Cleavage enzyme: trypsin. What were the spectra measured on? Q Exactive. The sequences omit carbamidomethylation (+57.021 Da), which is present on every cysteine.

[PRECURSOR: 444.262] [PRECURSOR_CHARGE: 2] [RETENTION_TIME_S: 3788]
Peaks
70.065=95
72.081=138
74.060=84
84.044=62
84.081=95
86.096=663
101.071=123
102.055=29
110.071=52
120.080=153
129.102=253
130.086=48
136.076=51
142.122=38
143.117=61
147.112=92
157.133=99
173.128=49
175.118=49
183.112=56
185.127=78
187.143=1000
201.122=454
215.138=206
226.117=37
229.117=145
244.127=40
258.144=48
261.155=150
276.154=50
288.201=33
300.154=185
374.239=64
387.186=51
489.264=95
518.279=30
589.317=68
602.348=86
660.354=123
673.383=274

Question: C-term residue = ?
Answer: K = lysine.

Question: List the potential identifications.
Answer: TLAIDLNK
Certainty: 99%

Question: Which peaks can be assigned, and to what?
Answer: y1 (147.112), y2 (261.155), y3 (374.239), y4 (489.264), y5 (602.348), y6 (673.383), b2 (215.138), y1-18 (129.102), y1-17 (130.086), y2-17 (244.127), a1 (74.060), a2 (187.143), internal LA-28 (157.133), internal LA (185.127), internal ID-28 (201.122), internal ID (229.117), internal AID (300.154), K-17 immonium (84.081), L/I immonium (86.096)

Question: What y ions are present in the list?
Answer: y1, y2, y3, y4, y5 and y6.

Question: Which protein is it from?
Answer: Failed axon connections-like protein (MEDL_21561, A0A8S3RD17), residues 117 to 124.

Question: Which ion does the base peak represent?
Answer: At m/z 187.143 the ion is a2, which denotes the first 2 residues (TL), charge 1+, minus CO.

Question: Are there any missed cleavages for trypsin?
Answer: The peptide contains none.